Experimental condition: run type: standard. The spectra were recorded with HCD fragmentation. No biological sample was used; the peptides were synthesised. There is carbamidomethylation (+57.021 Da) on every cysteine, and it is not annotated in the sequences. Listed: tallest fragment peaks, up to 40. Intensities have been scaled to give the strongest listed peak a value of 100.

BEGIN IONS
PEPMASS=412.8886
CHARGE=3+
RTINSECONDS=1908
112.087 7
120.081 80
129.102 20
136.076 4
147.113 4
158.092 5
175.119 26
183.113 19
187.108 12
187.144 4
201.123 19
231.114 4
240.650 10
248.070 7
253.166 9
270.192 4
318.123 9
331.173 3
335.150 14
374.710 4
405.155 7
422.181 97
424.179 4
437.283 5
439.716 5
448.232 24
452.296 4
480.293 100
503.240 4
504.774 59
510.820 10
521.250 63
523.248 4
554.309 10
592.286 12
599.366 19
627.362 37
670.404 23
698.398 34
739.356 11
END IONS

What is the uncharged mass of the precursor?
Multiplying (m/z − 1.00728) by 3 gives a neutral mass of 1235.644 Da.

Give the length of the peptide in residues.
10 residues in total.

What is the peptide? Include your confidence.
EVLRFAVSCR
Conf.: 99%
Could also be: n/a

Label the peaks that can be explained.
- 480.293: b4-H2O
- 422.181: y3
- 120.081: imm(F)
- 521.250: y4
- 504.774: y8++
- 627.362: b5-H2O
- 698.398: b6-H2O
- 175.119: y1
- 448.232: y7++
- 201.123: a2
- 335.150: y2
- 187.108: int VS
- 592.286: y5
- 739.356: y6
- 240.650: b4-H2O++
- 554.309: y9++
- 318.123: y2-NH3
- 248.070: int SC
- 112.087: imm(R-NH3)
- 405.155: y3-NH3
- 158.092: y1-NH3
- 439.716: y7-NH3++
- 503.240: y4-H2O
- 270.192: int LR

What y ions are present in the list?
y1, y2, y3, y4, y5, y6, y7, y8 and y9.